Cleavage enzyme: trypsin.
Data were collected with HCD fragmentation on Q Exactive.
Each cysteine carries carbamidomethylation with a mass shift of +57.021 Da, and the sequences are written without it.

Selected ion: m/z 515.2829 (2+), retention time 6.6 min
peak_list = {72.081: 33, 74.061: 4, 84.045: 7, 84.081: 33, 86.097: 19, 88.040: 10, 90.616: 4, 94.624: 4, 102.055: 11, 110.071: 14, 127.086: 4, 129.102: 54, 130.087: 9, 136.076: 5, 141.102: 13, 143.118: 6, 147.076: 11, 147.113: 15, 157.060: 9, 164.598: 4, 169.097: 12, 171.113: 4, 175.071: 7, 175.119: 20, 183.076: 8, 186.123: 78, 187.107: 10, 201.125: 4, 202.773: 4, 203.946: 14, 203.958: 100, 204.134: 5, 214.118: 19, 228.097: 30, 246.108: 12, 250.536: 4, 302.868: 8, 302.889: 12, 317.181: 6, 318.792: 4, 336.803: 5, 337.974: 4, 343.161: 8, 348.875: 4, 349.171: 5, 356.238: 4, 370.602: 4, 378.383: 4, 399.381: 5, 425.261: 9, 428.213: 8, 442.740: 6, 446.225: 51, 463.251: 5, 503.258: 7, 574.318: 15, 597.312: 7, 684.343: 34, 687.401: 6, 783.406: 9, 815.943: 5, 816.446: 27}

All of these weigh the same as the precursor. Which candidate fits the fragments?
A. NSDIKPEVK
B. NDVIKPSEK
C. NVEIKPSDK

NVEIKPSDK, choice C.

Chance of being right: 99%
Marked peaks: y(1)+ = 147.11, y(3)+ = 349.17, y(4)+ = 446.23, y(5)+ = 574.32, y(6)+ = 687.40, y(7)+ = 816.45, b(2)+ = 214.12, b(3)+ = 343.16, y(1)-H2O+ = 129.10, y(1)-NH3+ = 130.09, y(4)-H2O+ = 428.21, a(2)+ = 186.12, imm. V = 72.08, imm. E-H2O = 84.05, imm. K-NH3 = 84.08, imm. L/I = 86.10, imm. D = 88.04, imm. E = 102.06